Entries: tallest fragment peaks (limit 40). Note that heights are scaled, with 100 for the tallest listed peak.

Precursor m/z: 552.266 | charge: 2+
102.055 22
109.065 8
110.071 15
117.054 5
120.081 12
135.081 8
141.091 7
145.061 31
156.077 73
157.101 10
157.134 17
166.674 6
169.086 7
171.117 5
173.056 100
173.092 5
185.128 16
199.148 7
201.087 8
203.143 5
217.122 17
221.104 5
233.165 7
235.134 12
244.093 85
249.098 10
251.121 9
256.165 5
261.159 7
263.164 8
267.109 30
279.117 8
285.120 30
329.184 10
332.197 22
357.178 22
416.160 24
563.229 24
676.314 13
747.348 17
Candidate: [Carbamyl]-EAIAIFMEH (confidence 0.99)
Theoretical neutral mass: 1102.5117 Da | Share of listed intensity explained: 82% | Backbone bonds with an ion: 8 of 8 | From protein: Guanylate-binding protein 6 (GBP6, Q6ZN66)
Fragment matches: b1 173.056; b2 244.093; y1 156.077; a1 145.061; y2-H2O 267.109; y2 285.120; y3 416.160; y4 563.229; imm(E) 102.055; b3 357.178; int. AIF 332.197; int. AI-CO 157.134; y6 747.348; int. AI 185.128; imm(H) 110.071; y5 676.314; imm(F) 120.081; a3 329.184; int. FM-CO 251.121; int. FM 279.117; int. IF 261.159; int. IF-CO 233.165; int. AIA 256.165

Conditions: Organism: Homo sapiens. How were the ions fragmented? By HCD.